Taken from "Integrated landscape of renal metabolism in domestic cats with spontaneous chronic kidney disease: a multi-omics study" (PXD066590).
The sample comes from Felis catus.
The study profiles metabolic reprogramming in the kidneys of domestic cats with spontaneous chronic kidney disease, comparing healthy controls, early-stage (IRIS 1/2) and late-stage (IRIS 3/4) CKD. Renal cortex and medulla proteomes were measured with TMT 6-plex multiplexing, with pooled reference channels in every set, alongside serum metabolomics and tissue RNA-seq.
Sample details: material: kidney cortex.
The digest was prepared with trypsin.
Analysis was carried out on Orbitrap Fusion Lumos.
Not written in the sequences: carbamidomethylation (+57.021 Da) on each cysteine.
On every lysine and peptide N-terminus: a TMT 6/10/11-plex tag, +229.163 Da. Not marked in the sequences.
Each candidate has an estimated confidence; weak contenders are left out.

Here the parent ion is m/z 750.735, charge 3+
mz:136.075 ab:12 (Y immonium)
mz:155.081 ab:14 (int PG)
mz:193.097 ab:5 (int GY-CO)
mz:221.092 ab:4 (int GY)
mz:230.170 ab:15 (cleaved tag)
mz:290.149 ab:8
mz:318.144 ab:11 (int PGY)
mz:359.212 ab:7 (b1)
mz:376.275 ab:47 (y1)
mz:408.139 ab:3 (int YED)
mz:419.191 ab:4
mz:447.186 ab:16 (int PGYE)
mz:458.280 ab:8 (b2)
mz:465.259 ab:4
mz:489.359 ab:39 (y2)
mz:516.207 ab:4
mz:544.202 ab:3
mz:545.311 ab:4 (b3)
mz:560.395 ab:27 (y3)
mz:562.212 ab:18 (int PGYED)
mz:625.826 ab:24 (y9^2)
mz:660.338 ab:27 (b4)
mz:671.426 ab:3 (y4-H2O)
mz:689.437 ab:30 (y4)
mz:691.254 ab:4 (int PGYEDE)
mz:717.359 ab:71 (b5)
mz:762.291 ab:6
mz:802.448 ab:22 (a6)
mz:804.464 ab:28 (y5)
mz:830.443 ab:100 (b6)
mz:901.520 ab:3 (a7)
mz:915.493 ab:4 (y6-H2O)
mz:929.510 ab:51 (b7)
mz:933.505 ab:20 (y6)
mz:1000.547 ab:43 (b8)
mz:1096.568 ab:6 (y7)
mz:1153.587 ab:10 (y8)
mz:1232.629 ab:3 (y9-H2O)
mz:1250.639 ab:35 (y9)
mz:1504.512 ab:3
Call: EVSDGIVAPGYEDEALK, 99%
Theoretical neutral mass: 2249.1833 Da; Matched intensity: 96%; Bond coverage: 16 of 16; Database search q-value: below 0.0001; Protein's organism: Felis catus; Stretches of unproven order: none